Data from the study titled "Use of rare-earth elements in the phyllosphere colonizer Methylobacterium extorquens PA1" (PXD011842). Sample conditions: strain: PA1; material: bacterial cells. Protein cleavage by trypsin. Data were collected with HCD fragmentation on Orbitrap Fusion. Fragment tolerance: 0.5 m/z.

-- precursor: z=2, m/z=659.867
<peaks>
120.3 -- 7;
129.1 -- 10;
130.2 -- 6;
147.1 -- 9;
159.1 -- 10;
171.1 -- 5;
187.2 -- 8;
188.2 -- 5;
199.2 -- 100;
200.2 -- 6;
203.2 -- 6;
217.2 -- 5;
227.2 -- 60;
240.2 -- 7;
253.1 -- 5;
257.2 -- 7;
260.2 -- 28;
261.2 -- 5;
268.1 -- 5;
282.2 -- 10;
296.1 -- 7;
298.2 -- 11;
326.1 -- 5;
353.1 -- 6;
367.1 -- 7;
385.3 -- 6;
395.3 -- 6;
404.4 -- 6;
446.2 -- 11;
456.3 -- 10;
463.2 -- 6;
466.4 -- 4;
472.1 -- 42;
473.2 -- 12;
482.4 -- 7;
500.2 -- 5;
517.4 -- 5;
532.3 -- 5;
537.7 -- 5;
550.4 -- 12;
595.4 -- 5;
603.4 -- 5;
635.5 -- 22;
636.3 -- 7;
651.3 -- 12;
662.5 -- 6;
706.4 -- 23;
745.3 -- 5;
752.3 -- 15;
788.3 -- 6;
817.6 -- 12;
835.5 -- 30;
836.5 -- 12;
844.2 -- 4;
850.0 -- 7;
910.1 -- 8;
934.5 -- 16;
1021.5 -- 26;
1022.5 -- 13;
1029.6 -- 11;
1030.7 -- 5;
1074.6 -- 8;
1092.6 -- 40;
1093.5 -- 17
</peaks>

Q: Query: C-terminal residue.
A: K = lysine.

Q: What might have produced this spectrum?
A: LLASVEAYPDLK, secure

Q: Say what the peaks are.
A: [(147.1, "y1+"), (260.2, "y2+"), (472.1, "y4+"), (635.5, "y5+"), (706.4, "y6+"), (835.5, "y7+"), (934.5, "y8+"), (1021.5, "y9+"), (1092.6, "y10+"), (603.4, "y11++"), (227.2, "b2+"), (298.2, "b3+"), (385.3, "b4+"), (129.1, "y1-H2O+"), (1074.6, "y10-H2O+"), (466.4, "b5-H2O+"), (595.4, "b6-H2O+"), (199.2, "a2+"), (456.3, "a5+"), (473.2, "y4+ M+1"), (836.5, "y7+ M+1"), (1022.5, "y9+ M+1"), (1093.5, "y10+ M+1")]

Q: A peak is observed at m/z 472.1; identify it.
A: The signal at m/z 472.1 is annotated y4+: the last 4 residues (PDLK), charge 1+.

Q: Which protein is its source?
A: LemA family protein (BK022_00730, A0A1S1P5F0), residues 127 to 138; number of other genes with the same peptide: 2.